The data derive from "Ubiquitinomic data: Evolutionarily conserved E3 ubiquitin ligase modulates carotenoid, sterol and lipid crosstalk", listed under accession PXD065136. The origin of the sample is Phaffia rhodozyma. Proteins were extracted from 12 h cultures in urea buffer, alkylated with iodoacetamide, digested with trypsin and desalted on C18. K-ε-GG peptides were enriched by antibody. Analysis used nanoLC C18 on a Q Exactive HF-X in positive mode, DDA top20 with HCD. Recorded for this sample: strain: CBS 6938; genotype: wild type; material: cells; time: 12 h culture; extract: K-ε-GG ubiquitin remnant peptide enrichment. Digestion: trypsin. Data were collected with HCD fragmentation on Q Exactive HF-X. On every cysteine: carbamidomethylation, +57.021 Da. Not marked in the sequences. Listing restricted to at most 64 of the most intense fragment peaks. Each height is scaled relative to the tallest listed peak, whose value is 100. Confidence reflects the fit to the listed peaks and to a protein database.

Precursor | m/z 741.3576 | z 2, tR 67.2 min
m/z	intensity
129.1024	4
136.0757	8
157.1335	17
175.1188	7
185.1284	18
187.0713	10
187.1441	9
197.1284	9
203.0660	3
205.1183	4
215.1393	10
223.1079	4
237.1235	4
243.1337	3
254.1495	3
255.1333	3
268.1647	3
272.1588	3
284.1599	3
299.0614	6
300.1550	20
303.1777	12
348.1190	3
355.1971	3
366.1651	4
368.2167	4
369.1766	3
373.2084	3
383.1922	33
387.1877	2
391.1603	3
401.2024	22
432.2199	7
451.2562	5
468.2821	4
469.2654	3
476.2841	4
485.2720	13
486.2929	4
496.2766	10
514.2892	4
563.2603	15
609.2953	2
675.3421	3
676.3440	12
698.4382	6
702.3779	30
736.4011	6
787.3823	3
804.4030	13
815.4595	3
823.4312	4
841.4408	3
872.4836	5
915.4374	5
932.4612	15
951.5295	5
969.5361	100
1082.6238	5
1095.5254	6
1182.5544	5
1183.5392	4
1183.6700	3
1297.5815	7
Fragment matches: y1 (175.1188), y2 (303.1777), y3 (432.2199), y4 (563.2603), y5 (676.3440), y6 (804.4030), y7 (932.4612), y8 (1095.5254), y9 (1182.5544), y10 (1297.5815), b2 (185.1284), b3 (300.1550), b4 (387.1877), y6-NH3 (787.3823), y7-NH3 (915.4374), b4-H2O (369.1766), a2 (157.1335), a3 (272.1588), imm Y (136.0757)
Shortlist:
#1 LADSYQQIMEQR: very strong, 99%
Mods: none
Elemental formula: C62H100N18O22S
Calculated monoisotopic mass: 1480.6980 Da
Mass error: +1.8 ppm
Bond coverage: 10 of 11
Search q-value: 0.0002
Order not fixed by the main ion series: L1-A2